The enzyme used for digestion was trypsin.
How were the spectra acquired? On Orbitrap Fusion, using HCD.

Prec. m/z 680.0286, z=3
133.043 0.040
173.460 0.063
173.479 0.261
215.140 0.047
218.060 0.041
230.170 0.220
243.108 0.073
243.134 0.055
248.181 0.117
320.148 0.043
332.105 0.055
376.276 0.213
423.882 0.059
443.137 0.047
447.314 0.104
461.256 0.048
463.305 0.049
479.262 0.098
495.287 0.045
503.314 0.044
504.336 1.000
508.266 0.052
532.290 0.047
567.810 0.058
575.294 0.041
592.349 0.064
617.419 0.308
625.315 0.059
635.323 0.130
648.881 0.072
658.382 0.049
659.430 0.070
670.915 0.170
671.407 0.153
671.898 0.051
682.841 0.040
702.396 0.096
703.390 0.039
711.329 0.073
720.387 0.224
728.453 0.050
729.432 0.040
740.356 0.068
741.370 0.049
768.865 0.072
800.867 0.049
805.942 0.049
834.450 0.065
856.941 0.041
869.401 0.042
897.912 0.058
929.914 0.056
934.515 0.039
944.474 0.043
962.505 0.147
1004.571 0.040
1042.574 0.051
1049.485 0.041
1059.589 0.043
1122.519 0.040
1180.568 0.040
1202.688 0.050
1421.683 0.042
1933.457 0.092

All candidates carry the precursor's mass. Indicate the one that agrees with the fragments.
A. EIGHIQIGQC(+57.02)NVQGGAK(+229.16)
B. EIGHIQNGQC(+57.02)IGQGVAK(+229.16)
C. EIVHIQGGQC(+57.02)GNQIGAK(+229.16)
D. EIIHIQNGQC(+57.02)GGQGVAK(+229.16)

The answer is C. How many b and y ions match? 4 for A, 3 for B, 10 for C and 3 for D.

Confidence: 0.99
Ions assigned: 133.043 imm C(cam) | 215.140 a2 | 218.060 internal C(+57.02)G | 230.170 cleaved tag | 243.108 internal NQ | 243.134 b2 | 332.105 internal C(+57.02)GN | 376.276 y1 | 447.314 y2 | 461.256 b4-H2O | 463.305 internal IVHI | 479.262 b4 | 504.336 y3 | 592.349 b5 | 617.419 y4 | 702.396 b6-H2O | 711.329 b13^2+ | 728.453 y5-NH3 | 834.450 b8 | 934.515 a9 | 962.505 b9